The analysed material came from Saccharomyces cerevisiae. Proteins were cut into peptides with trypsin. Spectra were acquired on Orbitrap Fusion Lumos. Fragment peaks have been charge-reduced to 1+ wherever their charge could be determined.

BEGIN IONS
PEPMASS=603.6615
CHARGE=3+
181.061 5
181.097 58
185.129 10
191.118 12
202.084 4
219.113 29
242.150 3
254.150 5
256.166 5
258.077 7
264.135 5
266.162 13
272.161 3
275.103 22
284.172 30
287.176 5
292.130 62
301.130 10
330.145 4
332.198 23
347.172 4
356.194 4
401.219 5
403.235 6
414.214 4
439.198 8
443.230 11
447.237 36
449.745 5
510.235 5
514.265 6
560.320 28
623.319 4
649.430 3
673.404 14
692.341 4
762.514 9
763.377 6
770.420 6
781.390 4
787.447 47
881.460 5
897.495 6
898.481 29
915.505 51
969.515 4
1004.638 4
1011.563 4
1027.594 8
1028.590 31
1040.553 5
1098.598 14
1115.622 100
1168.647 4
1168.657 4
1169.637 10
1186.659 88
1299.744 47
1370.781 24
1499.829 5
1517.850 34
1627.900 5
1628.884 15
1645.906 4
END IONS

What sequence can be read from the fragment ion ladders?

Precursor record: m/z 603.6615 | charge 3+ | neutral mass 1807.963 Da.

y-ion ladder, read starting at the C-terminus, from H2O plus a proton (19.018):
y2 284.172: +265.154 = a gap that may be H + K (this step gives no order)
y3 447.237: +163.065 = Y
y4 560.320: +113.083 = L/I
y5 673.404: +113.084 = L/I
y6 787.447: +114.043 = N
y7 915.505: +128.058 = Q
y8 1028.590: +113.085 = L/I
y9 1115.622: +87.032 = S
y10 1186.659: +71.037 = A
y11 1299.744: +113.085 = L/I
y12 1370.781: +71.037 = A
y13 1517.850: +147.069 = F
y14 1645.906: +128.056 = Q
Gap from the last y ion to MH+: 163.06 = Y

Start at 1.007 (a proton) and follow the b series from the N-terminus:
b2 292.130: +291.123 = a gap that may be Q + Y (this step gives no order)
b3 439.198: +147.068 = F
b4 510.235: +71.037 = A
b5 623.319: +113.084 = L/I
b7 781.390: +158.071 = a gap that may be A + S, or G + T (this step gives no order)

Result: YQFALASLQNLLY<265.154>, incomplete where a mass is shown. L = Leu or Ile.

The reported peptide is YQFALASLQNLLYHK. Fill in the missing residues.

HK accounts for the 265.154 gap (calc. 265.154).
Peptide mass: 1807.962 Da (calculated).

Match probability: 99%
Matched peaks: y2+ = 284.172, y3+ = 447.237, y4+ = 560.320, y5+ = 673.404, y6+ = 787.447, y7+ = 915.505, y8+ = 1028.590, y9+ = 1115.622, y10+ = 1186.659, y11+ = 1299.744, y12+ = 1370.781, y13+ = 1517.850, y14+ = 1645.906, b2+ = 292.130, b3+ = 439.198, b4+ = 510.235, b5+ = 623.319, b7+ = 781.390, y2-H2O+ = 266.162, y6-NH3+ = 770.420, y7-NH3+ = 898.481, y7-NH3++ = 449.745, y8-NH3+ = 1011.563, y9-NH3+ = 1098.598, y10-H2O+ = 1168.647, y10-NH3+ = 1169.637, y13-H2O+ = 1499.829, y14-H2O+ = 1627.900, y14-NH3+ = 1628.884, b2-NH3+ = 275.103, b7-H2O+ = 763.377, a2+ = 264.135, internal AL = 185.129, internal FA-CO = 191.118, internal FA = 219.113, internal LQ = 242.150, internal LAS-H2O = 254.150, internal ALA = 256.166, internal LAS = 272.161, internal YH = 301.130, internal FAL = 332.198, internal QFA = 347.172, internal LQN = 356.194, internal FALA = 403.235, internal LYH = 414.214